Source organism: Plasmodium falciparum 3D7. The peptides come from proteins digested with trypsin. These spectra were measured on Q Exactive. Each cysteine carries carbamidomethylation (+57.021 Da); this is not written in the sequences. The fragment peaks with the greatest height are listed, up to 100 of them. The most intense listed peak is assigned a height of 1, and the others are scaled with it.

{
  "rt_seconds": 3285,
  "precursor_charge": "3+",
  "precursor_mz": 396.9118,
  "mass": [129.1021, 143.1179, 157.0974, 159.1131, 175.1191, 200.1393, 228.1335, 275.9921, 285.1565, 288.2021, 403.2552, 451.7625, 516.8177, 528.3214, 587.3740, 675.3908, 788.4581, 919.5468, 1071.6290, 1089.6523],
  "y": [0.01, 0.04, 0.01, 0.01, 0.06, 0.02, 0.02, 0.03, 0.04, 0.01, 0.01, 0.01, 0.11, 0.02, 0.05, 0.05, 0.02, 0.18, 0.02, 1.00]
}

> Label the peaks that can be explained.
a2	129.1021
b2	157.0974
y1	175.1191
internal IN-CO	200.1393
internal IN	228.1335
internal GIN	285.1565
y2	288.2021
y6(2+)	403.2552
y7-NH3(2+)	451.7625
y8(2+)	516.8177
y4-NH3	528.3214
y5-NH3	675.3908
y7	919.5468
y9	1089.6523

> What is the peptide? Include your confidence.
#1 VGINIFTRLR | 99%